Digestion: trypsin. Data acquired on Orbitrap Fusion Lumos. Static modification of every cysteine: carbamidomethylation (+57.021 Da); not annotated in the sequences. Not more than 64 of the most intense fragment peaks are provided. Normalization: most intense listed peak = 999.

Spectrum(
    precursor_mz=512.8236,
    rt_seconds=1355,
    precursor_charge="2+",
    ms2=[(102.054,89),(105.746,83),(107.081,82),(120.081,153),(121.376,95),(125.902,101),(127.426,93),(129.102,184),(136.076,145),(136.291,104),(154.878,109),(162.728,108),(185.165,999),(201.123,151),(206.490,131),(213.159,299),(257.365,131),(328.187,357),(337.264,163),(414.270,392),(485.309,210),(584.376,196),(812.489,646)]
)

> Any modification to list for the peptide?
No.

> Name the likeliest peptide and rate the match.
VIDIVAPIGK
P(correct): 99%

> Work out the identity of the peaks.
414.270 [y4+], 485.309 [y5+], 584.376 [y6+], 812.489 [y8+], 213.159 [b2+], 328.187 [b3+], 129.102 [y1-H2O+], 185.165 [a2+]

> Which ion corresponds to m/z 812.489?
m/z 812.489, ion y8+, the last 8 residues (DIVAPIGK), charge 1+.